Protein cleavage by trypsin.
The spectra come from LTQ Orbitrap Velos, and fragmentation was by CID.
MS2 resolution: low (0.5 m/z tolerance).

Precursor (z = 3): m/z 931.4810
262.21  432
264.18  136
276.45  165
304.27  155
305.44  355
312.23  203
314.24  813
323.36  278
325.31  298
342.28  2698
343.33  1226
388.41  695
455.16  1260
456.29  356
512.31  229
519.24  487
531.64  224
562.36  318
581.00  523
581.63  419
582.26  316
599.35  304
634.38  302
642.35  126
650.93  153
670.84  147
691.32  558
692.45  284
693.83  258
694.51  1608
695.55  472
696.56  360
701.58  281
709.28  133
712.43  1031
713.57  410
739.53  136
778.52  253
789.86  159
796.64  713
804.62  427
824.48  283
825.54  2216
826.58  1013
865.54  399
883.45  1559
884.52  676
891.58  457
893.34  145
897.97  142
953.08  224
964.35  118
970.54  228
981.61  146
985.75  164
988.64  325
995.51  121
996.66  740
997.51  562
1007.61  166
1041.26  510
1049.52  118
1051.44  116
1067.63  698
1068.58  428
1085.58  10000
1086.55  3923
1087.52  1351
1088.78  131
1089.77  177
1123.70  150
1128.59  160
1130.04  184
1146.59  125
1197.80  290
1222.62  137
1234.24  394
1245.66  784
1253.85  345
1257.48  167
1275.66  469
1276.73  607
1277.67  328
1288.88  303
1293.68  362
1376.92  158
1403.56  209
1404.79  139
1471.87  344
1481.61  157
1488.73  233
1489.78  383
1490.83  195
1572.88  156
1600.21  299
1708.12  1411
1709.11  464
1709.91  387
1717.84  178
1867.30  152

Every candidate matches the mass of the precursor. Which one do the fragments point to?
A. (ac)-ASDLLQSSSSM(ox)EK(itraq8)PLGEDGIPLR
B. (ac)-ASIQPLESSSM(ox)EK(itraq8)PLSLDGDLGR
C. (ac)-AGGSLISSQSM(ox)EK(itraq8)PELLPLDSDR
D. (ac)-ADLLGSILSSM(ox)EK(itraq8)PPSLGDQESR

D fits best.

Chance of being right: 99%
Fragment assignments:
y(2) 262.21
a(3) 314.24
b(3) 342.28
b(4) 455.16
b(4) 13C 456.29
b(5) 512.31
y(4) 519.24
b(6) 599.35
y(5) 634.38
y(6) 691.32
y(6) 13C 692.45
b(7)-H2O or y(16)³⁺ 694.51
b(7) 712.43
b(7) 13C 713.57
b(8) 825.54
b(8) 13C 826.58
y(8) 891.58
y(9)-H2O 970.54
y(9) 988.64
y(16)²⁺ 1041.26
y(10)-H2O 1067.63
y(10) 1085.58
y(10) 13C 1086.55
b(11) 1146.59
b(12) 1275.66
b(13) 1708.12
b(13) 13C 1709.11